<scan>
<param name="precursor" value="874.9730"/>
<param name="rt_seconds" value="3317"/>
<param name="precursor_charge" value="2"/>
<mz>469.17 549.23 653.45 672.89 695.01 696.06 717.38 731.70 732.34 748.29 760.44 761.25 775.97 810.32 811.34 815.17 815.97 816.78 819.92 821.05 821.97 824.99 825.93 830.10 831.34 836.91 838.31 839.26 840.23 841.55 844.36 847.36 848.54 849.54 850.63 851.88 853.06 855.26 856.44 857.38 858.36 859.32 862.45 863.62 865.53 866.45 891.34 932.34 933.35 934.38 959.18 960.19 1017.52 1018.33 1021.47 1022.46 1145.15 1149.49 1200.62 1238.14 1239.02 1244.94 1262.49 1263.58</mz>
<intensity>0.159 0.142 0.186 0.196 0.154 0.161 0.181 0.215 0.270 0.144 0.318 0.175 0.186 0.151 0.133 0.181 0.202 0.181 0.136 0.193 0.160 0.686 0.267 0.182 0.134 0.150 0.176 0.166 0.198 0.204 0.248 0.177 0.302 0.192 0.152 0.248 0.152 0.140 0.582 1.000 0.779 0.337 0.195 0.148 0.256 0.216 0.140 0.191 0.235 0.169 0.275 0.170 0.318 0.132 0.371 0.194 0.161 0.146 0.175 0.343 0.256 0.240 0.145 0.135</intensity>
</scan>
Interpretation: SGGLGDLKYPLVSDVTK
Estimated probability: 0.90
PTMs: none
Theoretical neutral mass: 1747.9356 Da
Share of listed intensity explained: 9%
Cleavages seen: 4 of 16
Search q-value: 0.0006
Observed mass: 1747.931 Da
Peaks accounted for: 1021.47: y9; 1022.46: y9 isotope; 1200.62: b12; 469.17: b6-H2O; 1149.49: y10; 549.23: y5; 891.34: b9

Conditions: The protease used was trypsin. Fragmentation technique: CID. MS2 resolution: low (0.5 m/z tolerance).